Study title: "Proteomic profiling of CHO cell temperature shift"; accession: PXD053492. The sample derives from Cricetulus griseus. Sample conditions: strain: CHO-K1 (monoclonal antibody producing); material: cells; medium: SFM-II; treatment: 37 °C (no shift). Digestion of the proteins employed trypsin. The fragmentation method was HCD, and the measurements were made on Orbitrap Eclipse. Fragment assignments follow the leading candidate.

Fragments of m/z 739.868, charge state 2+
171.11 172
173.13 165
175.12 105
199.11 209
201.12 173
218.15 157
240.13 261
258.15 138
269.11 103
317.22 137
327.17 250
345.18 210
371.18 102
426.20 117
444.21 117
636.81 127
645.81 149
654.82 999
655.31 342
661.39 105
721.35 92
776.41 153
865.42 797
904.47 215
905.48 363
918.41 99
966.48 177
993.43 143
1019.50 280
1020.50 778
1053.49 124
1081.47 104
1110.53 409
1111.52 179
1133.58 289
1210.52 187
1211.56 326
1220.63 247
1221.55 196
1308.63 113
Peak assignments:
865.42 y7
966.48 y8
1053.49 y9
1110.53 y10
1211.56 y11
1308.63 y12
654.82 y12^2
171.11 b2
258.15 y2-17
645.81 y12-18^2
444.21 internal PTGST
Interpretation: GLPTGSTPLGC[Carbamidomethyl]YQK
Reliability: highly likely
Close rivals: none
Mods: carbamidomethylation on C11; Molecular formula: C64H103N17O21S; Share of listed intensity explained: 37%; Protein match: Glucosamine-6-phosphate isomerase (Gnpda1, A0A8C2N460); Taxon: Cricetulus griseus; Precursor neutral mass: 1477.721 Da; Residues whose order the peaks leave open: G1-L2, P8-K14